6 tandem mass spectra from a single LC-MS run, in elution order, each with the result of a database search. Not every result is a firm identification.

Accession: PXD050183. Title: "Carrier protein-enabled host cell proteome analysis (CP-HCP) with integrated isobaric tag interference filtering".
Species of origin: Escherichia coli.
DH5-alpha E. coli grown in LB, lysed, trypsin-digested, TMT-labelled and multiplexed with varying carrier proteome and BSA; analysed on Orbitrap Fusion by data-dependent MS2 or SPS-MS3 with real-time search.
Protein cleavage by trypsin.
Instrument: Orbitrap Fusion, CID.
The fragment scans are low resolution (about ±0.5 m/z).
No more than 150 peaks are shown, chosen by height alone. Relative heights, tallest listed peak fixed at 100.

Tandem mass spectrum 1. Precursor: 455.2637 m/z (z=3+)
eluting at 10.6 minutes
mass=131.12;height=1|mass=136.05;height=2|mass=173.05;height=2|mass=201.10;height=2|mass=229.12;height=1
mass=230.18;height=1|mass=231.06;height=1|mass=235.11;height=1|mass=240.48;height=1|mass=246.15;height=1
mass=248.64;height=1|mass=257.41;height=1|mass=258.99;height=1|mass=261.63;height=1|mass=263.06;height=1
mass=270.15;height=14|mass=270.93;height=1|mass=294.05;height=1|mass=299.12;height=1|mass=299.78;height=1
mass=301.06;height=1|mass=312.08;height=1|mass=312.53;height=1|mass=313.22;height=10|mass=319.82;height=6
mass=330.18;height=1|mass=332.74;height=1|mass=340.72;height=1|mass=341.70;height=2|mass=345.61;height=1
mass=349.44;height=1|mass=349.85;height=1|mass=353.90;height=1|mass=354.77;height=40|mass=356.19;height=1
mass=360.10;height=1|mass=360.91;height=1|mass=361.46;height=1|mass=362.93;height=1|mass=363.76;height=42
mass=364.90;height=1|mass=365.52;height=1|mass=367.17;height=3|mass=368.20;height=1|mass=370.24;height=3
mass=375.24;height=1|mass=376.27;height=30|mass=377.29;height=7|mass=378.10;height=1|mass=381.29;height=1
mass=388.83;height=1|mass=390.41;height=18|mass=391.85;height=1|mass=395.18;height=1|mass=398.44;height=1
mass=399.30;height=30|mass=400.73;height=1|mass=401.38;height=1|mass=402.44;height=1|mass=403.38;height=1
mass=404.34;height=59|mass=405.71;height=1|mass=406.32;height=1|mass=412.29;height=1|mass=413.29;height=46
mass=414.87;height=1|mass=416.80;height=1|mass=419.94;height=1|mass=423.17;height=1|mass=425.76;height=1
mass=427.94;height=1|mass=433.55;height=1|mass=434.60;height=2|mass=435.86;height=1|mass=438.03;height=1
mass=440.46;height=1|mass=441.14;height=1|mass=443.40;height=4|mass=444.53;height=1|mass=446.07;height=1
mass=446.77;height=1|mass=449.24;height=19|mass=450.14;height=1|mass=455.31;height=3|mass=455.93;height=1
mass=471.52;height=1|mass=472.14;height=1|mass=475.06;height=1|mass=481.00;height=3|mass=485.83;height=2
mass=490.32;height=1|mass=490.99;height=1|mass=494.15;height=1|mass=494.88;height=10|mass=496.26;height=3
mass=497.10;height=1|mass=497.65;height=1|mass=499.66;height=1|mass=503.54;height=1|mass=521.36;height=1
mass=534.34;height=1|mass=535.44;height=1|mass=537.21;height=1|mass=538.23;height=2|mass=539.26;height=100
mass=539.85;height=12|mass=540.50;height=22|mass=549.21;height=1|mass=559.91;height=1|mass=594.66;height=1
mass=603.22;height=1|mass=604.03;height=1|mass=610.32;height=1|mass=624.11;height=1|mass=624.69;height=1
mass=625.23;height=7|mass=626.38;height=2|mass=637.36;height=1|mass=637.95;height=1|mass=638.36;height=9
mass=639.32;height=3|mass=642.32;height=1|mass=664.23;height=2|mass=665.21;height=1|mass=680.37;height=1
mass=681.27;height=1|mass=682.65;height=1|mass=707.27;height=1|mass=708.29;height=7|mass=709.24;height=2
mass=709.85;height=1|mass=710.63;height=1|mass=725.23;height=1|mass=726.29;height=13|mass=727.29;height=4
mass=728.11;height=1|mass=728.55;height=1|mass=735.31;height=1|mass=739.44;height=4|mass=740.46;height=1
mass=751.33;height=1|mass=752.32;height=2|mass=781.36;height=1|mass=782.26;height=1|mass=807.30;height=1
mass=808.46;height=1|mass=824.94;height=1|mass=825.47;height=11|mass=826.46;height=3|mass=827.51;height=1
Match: [TMT6plex]-HEETVYK[TMT6plex]
Conf.: confident
Other candidates: n/a
Fragment assignments:
| m/z | ion |
|---|---|
| 376.27 | y1 +K[TMT6plex] |
| 539.26 | y2 +Y |
| 270.15 | y2++ |
| 638.36 | y3 +V |
| 319.82 | y3++ |
| 739.44 | y4 +T |
| 370.24 | y4++ |
| 367.17 | b1 +[TMT6plex]-H |
| 496.26 | b2 +E |
| 625.23 | b3 +E |
| 313.22 | b3++ |
| 726.29 | b4 +T |
| 363.76 | b4++ |
| 825.47 | b5 +V |
| 413.29 | b5++ |
| 494.88 | b6++ +Y |
| 708.29 | b4-H2O |
| 354.77 | b4-H2O++ |
| 404.34 | b5-H2O++ |
| 485.83 | b6-H2O++ |
| 449.24 | precursor-H2O+++ |
| 368.20 | b1 M+1 |
| 377.29 | y1 M+1 |
| 497.10 | b2 M+1 |
| 626.38 | b3 M+1 |
| 639.32 | y3 M+1 |
| 709.24 | b4-H2O M+1 |
| 727.29 | b4 M+1 |
| 740.46 | y4 M+1 |
| 826.46 | b5 M+1 |

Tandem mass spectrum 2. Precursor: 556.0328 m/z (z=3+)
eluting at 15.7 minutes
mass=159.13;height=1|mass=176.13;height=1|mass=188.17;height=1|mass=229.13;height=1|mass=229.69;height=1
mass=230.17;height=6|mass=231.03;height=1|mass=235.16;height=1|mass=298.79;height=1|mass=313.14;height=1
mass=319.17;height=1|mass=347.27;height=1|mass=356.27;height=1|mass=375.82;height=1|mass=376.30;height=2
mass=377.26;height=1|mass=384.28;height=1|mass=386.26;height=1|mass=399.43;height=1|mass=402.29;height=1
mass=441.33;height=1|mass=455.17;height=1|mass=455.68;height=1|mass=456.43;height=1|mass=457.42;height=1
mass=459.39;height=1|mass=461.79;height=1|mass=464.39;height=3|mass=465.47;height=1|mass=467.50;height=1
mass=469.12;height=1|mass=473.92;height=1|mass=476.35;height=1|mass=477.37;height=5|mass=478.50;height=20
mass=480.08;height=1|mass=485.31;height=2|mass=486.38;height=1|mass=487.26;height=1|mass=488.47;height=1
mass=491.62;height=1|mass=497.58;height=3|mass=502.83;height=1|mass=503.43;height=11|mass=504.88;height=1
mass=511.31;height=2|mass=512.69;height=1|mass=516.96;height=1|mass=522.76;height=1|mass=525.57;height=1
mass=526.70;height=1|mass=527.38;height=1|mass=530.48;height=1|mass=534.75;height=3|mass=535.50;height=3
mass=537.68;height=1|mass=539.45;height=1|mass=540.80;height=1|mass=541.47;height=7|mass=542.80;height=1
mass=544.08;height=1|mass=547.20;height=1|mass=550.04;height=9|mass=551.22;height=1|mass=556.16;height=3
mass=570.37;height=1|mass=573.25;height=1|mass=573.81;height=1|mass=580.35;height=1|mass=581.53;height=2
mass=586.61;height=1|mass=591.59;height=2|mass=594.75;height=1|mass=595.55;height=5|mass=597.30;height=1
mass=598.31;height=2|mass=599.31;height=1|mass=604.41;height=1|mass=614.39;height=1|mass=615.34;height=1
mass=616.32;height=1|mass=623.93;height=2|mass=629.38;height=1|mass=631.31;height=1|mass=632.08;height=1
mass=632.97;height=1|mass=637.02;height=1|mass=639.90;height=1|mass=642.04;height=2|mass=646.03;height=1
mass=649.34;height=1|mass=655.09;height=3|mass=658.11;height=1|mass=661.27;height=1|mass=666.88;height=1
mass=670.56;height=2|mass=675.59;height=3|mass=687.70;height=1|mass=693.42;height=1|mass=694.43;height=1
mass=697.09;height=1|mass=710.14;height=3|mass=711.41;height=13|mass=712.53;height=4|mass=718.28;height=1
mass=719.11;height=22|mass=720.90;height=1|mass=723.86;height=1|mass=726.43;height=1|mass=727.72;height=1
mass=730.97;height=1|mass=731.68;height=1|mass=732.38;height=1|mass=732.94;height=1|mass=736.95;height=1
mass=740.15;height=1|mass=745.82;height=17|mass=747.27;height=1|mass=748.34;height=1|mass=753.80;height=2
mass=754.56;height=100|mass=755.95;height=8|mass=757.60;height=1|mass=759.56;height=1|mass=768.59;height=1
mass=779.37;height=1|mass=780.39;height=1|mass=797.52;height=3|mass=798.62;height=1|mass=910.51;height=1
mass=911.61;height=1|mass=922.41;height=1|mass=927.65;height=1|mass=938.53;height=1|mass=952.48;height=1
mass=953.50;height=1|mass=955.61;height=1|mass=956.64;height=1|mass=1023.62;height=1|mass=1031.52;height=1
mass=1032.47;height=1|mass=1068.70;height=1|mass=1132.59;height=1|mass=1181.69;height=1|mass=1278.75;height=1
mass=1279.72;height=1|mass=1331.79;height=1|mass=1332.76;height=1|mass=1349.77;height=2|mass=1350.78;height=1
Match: [TMT6plex]-PGTIK[TMT6plex]PHTK[TMT6plex]
Conf.: confident
Other candidates: n/a
Fragment assignments:
| m/z | ion |
|---|---|
| 376.30 | y1 +K[TMT6plex] |
| 477.37 | y2 +T |
| 711.41 | y4 +PH |
| 534.75 | y5++ +K[TMT6plex] |
| 670.56 | y8++ +GTI |
| 478.50 | b5++ |
| 595.55 | b7++ +PH |
| 550.04 | precursor-H2O+++ |
| 377.26 | y1 M+1 |
| 712.53 | y4 M+1 |

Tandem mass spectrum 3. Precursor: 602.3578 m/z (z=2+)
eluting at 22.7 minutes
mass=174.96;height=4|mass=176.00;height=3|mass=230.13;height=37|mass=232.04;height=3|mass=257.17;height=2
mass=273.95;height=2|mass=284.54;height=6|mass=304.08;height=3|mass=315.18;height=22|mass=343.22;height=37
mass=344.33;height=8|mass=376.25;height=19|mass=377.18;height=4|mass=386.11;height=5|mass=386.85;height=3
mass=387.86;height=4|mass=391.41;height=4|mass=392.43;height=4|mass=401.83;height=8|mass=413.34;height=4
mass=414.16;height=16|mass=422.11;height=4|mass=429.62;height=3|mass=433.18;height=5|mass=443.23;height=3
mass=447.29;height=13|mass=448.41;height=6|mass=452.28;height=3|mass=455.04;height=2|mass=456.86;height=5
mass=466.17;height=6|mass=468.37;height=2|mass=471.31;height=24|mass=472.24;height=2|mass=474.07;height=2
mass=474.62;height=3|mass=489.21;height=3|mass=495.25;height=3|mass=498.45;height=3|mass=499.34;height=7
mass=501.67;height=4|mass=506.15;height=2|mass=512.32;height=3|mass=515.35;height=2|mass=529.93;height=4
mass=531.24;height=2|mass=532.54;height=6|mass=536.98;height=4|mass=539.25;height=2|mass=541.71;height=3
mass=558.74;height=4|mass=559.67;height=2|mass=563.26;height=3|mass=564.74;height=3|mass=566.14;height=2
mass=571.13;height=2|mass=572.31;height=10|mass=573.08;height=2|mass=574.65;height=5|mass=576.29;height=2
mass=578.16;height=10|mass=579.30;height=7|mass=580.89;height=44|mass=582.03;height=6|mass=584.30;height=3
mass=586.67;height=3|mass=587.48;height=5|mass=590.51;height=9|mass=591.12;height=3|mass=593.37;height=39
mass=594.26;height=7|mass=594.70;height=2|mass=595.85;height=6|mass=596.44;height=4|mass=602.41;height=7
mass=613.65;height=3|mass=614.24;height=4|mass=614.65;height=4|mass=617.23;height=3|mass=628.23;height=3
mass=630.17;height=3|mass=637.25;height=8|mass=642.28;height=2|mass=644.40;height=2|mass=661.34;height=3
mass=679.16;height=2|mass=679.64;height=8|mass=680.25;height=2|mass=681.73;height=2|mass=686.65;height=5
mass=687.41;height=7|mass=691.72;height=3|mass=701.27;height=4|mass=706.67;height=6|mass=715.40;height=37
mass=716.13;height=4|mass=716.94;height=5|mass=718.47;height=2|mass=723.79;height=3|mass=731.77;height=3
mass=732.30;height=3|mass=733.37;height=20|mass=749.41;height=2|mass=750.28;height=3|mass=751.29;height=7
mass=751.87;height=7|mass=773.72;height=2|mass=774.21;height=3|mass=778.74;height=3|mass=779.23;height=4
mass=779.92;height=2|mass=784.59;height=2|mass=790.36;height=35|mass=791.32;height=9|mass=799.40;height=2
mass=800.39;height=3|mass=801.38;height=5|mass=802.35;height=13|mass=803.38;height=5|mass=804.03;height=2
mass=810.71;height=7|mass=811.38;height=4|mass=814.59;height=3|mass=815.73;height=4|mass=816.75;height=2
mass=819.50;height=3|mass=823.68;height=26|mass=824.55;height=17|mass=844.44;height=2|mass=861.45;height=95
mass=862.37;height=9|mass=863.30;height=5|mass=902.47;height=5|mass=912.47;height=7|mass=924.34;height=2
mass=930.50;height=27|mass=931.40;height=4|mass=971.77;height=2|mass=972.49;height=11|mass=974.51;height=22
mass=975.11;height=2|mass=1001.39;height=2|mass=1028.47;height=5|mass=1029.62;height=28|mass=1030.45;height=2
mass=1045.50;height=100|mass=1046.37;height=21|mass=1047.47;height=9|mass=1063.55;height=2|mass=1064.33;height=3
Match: [TMT6plex]-IAGPFSQVR
Conf.: confident
Other candidates: n/a
Fragment assignments:
| m/z | ion |
|---|---|
| 489.21 | y4 |
| 733.37 | y6 +PF |
| 790.36 | y7 +G |
| 861.45 | y8 +A |
| 343.22 | b1 +[TMT6plex]-I |
| 414.16 | b2 +A |
| 471.31 | b3 +G |
| 715.40 | b5 +PF |
| 802.35 | b6 +S |
| 930.50 | b7 +Q |
| 1029.62 | b8 +V |
| 257.17 | y2-NH3 |
| 844.44 | y8-NH3 |
| 912.47 | b7-H2O |
| 315.18 | a1 |
| 593.37 | precursor-H2O++ |
| 791.32 | y7 M+1 |
| 803.38 | b6 M+1 |
| 862.37 | y8 M+1 |
| 931.40 | b7 M+1 |
| 1030.45 | b8 M+1 |

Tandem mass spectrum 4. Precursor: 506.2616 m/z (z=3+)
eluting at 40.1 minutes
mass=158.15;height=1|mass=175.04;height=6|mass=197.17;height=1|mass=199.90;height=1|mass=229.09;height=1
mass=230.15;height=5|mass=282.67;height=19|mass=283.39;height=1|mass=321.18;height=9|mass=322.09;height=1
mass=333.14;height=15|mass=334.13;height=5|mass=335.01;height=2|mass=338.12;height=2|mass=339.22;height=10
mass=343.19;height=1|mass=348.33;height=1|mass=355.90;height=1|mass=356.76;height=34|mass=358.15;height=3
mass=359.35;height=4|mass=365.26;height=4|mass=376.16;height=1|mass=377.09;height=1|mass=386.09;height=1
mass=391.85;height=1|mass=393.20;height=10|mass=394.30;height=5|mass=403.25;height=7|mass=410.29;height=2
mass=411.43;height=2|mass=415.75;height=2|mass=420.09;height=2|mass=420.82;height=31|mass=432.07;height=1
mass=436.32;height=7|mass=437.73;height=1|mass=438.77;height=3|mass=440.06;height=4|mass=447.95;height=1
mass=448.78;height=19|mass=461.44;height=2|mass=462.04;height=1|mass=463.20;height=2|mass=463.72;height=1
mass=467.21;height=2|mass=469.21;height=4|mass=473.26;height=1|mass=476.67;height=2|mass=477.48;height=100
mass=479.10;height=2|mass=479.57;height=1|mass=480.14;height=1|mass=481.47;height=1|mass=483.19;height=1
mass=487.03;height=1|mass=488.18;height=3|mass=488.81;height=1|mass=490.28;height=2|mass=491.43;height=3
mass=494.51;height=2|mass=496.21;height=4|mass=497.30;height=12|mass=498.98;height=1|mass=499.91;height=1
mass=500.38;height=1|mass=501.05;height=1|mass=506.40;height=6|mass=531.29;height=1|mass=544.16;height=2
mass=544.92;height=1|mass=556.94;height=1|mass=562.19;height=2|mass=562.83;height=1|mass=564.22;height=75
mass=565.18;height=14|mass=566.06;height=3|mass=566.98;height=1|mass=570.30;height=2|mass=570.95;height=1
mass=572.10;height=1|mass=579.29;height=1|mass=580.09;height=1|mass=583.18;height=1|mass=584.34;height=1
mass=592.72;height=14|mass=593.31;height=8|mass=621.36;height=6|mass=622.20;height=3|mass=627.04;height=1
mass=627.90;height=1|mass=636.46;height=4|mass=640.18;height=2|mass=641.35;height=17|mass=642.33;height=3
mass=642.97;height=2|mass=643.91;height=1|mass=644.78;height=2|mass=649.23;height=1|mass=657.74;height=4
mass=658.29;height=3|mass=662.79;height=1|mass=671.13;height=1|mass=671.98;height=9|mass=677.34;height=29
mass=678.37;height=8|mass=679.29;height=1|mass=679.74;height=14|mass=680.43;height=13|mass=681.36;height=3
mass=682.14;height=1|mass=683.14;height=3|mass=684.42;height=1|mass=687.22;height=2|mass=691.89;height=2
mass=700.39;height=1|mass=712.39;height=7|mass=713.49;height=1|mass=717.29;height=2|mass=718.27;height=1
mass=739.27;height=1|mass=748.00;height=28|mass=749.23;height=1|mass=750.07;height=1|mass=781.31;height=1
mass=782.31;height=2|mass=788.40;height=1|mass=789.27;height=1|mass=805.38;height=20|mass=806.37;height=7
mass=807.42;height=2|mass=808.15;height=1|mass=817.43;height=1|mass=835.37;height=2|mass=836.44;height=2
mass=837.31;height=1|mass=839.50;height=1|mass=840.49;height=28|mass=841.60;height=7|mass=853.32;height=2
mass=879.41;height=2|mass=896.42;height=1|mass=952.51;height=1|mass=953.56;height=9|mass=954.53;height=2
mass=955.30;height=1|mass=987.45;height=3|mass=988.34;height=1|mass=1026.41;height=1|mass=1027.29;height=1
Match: no peptide assigned

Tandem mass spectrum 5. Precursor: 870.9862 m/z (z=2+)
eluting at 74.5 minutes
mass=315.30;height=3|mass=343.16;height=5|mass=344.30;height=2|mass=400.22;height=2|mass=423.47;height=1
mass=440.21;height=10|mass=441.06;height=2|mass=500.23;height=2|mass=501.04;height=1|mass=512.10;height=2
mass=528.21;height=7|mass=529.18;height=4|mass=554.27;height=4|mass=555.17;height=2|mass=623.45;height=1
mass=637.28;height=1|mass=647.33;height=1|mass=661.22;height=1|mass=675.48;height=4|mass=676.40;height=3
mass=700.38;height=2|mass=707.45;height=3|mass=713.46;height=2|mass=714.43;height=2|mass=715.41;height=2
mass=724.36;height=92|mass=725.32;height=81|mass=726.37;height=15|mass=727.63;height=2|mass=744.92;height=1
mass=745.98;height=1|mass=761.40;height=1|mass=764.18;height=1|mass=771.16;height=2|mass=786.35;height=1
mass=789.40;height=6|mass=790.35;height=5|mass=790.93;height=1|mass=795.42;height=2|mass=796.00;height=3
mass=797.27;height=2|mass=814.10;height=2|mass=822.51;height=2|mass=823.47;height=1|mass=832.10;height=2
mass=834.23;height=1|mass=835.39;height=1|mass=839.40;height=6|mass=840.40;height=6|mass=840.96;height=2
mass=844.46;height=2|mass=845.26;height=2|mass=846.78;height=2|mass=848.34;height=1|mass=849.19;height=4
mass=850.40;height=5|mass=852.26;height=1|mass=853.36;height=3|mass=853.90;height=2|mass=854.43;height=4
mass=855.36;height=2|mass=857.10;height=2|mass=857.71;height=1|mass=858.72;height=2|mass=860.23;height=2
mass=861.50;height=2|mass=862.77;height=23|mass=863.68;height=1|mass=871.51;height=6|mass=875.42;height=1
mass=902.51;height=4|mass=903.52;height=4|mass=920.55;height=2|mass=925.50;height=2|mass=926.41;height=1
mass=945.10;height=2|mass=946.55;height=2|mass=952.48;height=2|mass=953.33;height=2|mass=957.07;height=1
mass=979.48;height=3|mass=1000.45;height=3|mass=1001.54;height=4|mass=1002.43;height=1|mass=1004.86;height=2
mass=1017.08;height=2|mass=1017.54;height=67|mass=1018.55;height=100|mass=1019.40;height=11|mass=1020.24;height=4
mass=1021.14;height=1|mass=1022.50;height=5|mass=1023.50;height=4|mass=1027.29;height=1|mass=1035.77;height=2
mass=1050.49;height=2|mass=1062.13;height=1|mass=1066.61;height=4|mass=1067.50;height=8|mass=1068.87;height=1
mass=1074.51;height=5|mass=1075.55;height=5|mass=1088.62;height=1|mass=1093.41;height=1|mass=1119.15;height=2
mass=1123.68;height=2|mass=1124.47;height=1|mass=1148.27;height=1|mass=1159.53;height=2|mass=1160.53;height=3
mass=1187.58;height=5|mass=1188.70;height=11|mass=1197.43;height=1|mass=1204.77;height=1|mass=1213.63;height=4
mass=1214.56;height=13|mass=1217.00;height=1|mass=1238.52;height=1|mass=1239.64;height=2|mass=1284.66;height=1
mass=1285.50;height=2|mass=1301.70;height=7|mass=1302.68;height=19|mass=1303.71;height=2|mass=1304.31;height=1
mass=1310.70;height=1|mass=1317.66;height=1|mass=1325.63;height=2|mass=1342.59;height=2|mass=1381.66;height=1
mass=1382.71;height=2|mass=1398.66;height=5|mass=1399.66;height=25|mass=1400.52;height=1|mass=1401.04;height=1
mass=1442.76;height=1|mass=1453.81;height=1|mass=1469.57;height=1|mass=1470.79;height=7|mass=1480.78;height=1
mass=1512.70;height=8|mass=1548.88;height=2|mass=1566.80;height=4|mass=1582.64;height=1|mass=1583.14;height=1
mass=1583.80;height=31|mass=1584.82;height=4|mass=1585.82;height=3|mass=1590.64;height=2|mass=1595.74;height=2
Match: [TMT6plex]-LGQFNLDGINPAPR
Conf.: confident
Other candidates: n/a
Fragment assignments:
| m/z | ion |
|---|---|
| 440.21 | y4 |
| 554.27 | y5 +N |
| 724.36 | y7 +GI |
| 839.40 | y8 +D |
| 952.48 | y9 +L |
| 1066.61 | y10 +N |
| 1213.63 | y11 +F |
| 400.22 | b2 +[TMT6plex]-LG |
| 528.21 | b3 +Q |
| 675.48 | b4 +F |
| 789.40 | b5 +N |
| 902.51 | b6 +L |
| 1017.54 | b7 +D |
| 1074.51 | b8 +G |
| 1187.58 | b9 +I |
| 1301.70 | b10 +N |
| 1566.80 | b13 +PAP |
| 1000.45 | b7-NH3 |
| 315.30 | a1 |
| 500.23 | a3 |
| 862.77 | precursor-NH3++ |
| 441.06 | y4 M+1 |
| 953.33 | y9 M+1 |

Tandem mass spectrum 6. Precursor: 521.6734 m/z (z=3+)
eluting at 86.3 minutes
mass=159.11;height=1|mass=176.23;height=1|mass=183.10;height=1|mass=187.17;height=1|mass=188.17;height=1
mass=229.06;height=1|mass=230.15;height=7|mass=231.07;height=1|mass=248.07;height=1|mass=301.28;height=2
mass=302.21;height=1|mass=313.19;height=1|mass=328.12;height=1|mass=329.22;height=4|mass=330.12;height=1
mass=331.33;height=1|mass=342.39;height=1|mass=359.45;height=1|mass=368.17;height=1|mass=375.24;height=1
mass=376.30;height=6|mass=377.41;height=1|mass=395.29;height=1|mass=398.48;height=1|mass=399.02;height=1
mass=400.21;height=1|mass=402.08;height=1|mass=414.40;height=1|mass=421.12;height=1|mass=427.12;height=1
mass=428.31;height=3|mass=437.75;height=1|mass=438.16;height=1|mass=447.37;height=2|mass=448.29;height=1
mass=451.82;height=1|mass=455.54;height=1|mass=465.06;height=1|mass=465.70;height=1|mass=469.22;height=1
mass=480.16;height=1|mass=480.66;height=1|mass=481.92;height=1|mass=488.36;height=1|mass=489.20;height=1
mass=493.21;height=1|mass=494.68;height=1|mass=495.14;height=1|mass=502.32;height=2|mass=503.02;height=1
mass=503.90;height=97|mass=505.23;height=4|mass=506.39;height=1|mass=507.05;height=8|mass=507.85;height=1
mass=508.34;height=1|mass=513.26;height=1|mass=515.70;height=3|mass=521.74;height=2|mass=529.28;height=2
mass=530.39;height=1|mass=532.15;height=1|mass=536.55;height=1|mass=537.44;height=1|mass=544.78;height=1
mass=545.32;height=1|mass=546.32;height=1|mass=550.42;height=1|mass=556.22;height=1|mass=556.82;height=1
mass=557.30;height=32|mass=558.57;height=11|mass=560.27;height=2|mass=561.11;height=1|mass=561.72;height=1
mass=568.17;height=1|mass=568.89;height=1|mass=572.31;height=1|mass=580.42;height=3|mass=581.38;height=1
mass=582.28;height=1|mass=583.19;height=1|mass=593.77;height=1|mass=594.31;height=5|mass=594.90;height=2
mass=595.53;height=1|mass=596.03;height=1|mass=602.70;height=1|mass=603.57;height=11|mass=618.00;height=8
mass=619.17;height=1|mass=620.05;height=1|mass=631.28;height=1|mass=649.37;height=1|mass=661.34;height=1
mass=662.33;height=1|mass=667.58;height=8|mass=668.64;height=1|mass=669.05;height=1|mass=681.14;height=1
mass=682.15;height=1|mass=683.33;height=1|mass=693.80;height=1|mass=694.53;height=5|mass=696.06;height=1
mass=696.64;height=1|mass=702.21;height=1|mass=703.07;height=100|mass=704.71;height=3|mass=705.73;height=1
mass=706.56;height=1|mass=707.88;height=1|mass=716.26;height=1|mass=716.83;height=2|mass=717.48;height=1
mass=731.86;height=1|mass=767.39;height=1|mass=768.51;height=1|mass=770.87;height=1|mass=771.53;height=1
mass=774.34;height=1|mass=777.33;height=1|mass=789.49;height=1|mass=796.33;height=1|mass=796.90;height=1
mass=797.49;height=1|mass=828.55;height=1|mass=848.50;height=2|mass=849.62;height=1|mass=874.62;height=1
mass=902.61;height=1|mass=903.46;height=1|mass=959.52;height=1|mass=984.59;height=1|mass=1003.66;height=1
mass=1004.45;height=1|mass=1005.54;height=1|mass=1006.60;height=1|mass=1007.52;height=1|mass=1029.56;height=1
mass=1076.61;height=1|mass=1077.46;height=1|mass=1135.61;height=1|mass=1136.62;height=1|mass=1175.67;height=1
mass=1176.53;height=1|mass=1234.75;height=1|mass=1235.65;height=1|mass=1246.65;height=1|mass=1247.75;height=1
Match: no peptide assigned